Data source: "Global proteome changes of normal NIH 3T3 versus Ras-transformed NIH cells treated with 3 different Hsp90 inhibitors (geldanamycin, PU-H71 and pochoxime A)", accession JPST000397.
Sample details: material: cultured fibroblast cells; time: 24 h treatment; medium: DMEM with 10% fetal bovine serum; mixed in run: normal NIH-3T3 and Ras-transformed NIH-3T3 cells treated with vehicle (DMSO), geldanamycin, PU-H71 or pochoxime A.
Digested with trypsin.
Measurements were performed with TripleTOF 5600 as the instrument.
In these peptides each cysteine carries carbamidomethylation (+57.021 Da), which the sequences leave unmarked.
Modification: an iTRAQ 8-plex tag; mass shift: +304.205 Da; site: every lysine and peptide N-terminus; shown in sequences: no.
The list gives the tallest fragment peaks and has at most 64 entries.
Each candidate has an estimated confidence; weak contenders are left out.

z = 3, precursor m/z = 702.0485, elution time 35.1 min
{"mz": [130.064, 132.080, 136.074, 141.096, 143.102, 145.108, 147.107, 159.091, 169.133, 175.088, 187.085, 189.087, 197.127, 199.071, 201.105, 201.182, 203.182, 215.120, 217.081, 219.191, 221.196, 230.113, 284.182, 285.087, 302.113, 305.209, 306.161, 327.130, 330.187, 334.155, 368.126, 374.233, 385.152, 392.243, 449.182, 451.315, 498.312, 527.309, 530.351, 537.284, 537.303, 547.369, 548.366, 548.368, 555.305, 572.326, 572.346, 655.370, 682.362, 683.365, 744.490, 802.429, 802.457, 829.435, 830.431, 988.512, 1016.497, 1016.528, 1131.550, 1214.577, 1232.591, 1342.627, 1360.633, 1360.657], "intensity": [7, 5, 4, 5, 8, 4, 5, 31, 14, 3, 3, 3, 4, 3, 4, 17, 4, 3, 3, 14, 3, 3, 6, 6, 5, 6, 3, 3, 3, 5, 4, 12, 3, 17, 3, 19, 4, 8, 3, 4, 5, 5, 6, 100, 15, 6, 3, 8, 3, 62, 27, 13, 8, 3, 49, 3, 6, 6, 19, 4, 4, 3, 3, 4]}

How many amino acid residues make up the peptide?
The peptide has 12 residues.

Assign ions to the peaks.
y1 +K = 451.315, y2 +P = 548.368, y4 +PV = 744.490, b1 +S = 392.243, b2 +Y = 555.305, b3 +Q = 683.365, b4 +F = 830.431, b5 +W = 1016.528, b6 +D = 1131.550, b7 +T = 1232.591, b8 +Q = 1360.657, b2-H2O = 537.303, b7-H2O = 1214.577, b8-H2O = 1342.627, a2 = 527.309, a3 = 655.370, a5 = 988.512, PV-CO internal = 169.133, DT-CO internal = 189.087, PV internal = 197.127, DT-H2O internal = 199.071, DT internal = 217.081, TQ internal = 230.113, WD internal = 302.113, FW-CO internal = 306.161, FW internal = 334.155, FWD internal = 449.182, immonium Y = 136.074, immonium W = 159.091

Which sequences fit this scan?
SYQFWDTQPVPK
Conf.: almost certain, 99%

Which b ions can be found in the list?
b1, b2, b3, b4, b5, b6, b7 and b8.

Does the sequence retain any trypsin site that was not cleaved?
There are none.